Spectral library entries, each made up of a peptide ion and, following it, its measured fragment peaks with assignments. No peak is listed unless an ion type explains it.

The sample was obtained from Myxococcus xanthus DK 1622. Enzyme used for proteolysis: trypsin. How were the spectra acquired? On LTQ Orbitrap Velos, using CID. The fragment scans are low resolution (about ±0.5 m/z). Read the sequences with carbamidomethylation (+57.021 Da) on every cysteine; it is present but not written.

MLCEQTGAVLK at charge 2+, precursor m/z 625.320
- 217.17(21) a2
- 245.28(17) b2
- 260.26(16) y2
- 405.21(23) b3
- 487.34(33) y5
- 503.31(90) y9^2
- 534.15(25) b4
- 588.41(32) y6
- 616.51(82) prec-H2O^2
- 716.62(28) y7
- 763.43(16) b6
- 845.54(47) y8
- 990.58(39) b9
- 1005.59(100) y9
- 1006.59(35) y9+i
P(correct): 0.99

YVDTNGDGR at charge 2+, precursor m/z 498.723
- 175.24(9) y1
- 232.11(5) y2
- 235.07(38) a2
- 263.07(27) b2
- 378.13(8) b3
- 386.11(5) y4-H2O
- 404.12(8) y4
- 479.21(12) b4
- 489.78(41) prec-H2O^2
- 518.19(9) y5
- 619.35(9) y6
- 620.29(4) y6+i
- 734.29(100) y7
- 735.42(28) y7+i
- 765.27(4) b7
P(correct): 0.99

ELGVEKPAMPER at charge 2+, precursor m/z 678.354
- 225.23(3) b2-H2O
- 300.27(4) b3
- 371.43(4) a4
- 401.28(12) y3
- 500.31(7) a5
- 510.23(7) b5-H2O
- 528.57(8) b5
- 532.34(4) y4
- 557.37(19) y10^2
- 603.26(6) y5
- 613.84(14) y11^2
- 669.38(92) prec-H2O^2
- 700.37(100) y6
- 701.29(35) y6+i
- 828.43(30) y7
- 937.62(3) b9-H2O
- 955.62(6) b9
- 957.60(30) y8
- 958.74(13) y8+i
- 1113.76(3) y10
- 1181.84(3) b11
P(correct): 0.99